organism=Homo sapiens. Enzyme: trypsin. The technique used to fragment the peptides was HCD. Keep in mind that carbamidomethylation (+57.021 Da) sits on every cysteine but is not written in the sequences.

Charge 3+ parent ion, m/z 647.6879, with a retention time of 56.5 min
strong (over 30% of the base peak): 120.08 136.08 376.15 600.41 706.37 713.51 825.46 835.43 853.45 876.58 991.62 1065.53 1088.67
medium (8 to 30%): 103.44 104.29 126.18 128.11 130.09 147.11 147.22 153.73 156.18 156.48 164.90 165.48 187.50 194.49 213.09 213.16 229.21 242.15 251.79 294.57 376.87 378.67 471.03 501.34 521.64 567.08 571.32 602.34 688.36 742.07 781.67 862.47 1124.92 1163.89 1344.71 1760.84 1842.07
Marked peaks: 136.08 (imm. Y), 120.08 (imm. F), 600.41 (y5), 501.34 (y4), 130.09 (y1-NH3), 147.11 (y1)
Peptide call: [+42.0106]-TTRFASFPDYLVIQIK (prob. 0.60)
Precursor neutral mass: 1940.042 Da